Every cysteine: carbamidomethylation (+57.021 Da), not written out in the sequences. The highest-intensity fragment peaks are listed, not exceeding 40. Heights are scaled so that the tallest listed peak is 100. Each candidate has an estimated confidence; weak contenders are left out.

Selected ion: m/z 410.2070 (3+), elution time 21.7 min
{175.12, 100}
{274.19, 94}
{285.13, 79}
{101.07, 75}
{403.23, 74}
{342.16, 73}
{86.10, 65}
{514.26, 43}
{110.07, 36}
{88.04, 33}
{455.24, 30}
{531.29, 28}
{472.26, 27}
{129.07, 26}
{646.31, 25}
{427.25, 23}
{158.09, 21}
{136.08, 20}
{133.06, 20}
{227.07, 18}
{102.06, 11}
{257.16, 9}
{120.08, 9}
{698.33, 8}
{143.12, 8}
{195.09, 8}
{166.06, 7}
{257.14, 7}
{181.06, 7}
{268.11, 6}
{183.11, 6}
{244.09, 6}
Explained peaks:
86.10	L/I immonium
88.04	D immonium
101.07	Q immonium
102.06	E immonium
110.07	H immonium
120.08	F immonium
158.09	y1-NH3
175.12	y1
195.09	int. HG
244.09	int. QD
257.14	a2
257.16	y2-NH3
274.19	y2
285.13	b2
342.16	b3
403.23	y3
427.25	a4
455.24	b4
514.26	y4-NH3
531.29	y4
646.31	y5
698.33	b6
Match: FHGLQDQEVR
P(correct): 99%
Molecular formula: C53H81N17O17; Theoretical neutral mass: 1227.5996 Da; Error: -0.4 ppm; Intensity explained: 86%; Backbone bonds with an ion: 8 of 9; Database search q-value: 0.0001; Protein: Lysine--tRNA ligase, heat inducible (lysU, P0A8N6); Position in protein: 157-166; Residues the ladder does not order: F1-H2

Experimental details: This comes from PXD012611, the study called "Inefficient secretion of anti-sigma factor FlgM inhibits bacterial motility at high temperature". The sample comes from Escherichia coli. SLS lysis with heat and sonication, reduction, alkylation, trypsin digestion, C18 cleanup; pooled peptides split into 6 high-pH fractions for library; nanoLC C18 on Q Exactive Plus, DDA top10 for library, DIA 19 windows for samples. Recorded for this sample: run type: fraction series; material: cells; pool: peptides of all growth temperatures (37°C and 42°C); extract: high pH reversed-phase peptide fraction. Protein cleavage by trypsin.